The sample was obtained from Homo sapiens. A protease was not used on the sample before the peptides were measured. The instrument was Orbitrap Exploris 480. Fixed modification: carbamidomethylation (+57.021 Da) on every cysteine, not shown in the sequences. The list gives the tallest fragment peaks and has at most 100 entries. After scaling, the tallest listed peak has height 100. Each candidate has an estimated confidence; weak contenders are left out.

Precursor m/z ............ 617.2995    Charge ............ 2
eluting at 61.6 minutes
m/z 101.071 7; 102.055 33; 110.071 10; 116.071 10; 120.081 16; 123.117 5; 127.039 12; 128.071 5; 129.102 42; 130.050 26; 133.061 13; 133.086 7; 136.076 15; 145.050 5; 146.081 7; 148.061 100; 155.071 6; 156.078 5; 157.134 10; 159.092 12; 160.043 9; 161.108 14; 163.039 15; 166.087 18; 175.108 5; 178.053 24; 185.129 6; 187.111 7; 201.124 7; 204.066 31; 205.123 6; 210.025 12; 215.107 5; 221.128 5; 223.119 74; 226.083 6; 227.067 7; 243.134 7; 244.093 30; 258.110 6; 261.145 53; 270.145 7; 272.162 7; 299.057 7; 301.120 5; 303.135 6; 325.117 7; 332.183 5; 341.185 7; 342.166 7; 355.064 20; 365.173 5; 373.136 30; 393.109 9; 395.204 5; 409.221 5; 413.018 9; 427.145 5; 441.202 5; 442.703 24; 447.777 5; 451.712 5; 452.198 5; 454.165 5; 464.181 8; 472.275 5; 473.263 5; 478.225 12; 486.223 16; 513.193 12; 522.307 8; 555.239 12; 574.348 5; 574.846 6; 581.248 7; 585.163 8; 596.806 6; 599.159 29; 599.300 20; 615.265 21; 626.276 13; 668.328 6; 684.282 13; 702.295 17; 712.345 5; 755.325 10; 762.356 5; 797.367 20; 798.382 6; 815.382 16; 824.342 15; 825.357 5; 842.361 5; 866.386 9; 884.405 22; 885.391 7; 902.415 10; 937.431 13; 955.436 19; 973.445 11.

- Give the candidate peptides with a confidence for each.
  DQELESLSAIE
Estimated confidence: confident

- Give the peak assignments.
  148.061 -> y1, 261.145 -> y2, 102.055 -> imm E, 373.136 -> b3, 244.093 -> b2, 130.050 -> y1-H2O, 884.405 -> b8-H2O, 615.265 -> b5, 797.367 -> b7-H2O, 955.436 -> b9-H2O, 702.295 -> b6, 815.382 -> b7, 486.223 -> b4, 684.282 -> b6-H2O, 973.445 -> b9, 902.415 -> b8, 243.134 -> y2-H2O, 272.162 -> LSA internal, 885.391 -> b8-NH3, 101.071 -> imm Q, 227.067 -> b2-NH3, 226.083 -> b2-H2O, 332.183 -> y3

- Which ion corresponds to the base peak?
  m/z 148.061 is y1: the last residue (E), charge 1+.

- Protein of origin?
  Chromogranin-A (CHGA, P10645), residues 431 to 441.

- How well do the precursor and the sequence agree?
  Referenced to the computed m/z of 617.2959, the error is +5.8 ppm.

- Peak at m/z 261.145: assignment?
  The ion observed at m/z 261.145 is y2. It represents the last 2 residues (IE), charge 1+.